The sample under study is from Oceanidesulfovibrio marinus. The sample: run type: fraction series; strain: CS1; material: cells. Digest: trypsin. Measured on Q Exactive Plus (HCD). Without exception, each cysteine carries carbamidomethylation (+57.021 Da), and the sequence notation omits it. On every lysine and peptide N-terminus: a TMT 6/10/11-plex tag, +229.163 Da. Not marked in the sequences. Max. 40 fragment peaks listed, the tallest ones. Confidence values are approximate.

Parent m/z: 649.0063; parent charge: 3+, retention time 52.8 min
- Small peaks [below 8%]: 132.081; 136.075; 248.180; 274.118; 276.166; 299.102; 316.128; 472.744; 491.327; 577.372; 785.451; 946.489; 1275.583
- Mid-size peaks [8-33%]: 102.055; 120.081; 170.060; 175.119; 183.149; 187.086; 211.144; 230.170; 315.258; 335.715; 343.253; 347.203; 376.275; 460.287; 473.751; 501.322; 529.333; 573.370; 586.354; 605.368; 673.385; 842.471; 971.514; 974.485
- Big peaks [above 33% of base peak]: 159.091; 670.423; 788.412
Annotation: Imm-E = 102.055, Imm-W = 159.091, y1 = 175.119, int PL-CO = 183.149, int PL = 211.144, cleaved tag = 230.170, y2 = 276.166, a1 = 315.258, int WE = 316.128, y6++ = 335.715, b1 = 343.253, y3 = 347.203, y4 = 460.287, b2 = 529.333, y5 = 573.370, b3 = 586.354, y6 = 670.423, b4 = 673.385, y7 = 785.451, b5 = 788.412, y8 = 842.471, y9 = 971.514, b6 = 974.485, b9 = 1275.583
Ranked matches:
1. IWGSDWEGDPLLATR	almost certain
Formula: C86[13C]4H134N21[15N]O26; Monoisotopic mass: 1943.9944 Da; From protein: Spore protein YkvP/CgeB glycosyl transferase-like domain-containing protein (DQK91_06600, A0A6P1ZIG8); Order not fixed by the main ion series: none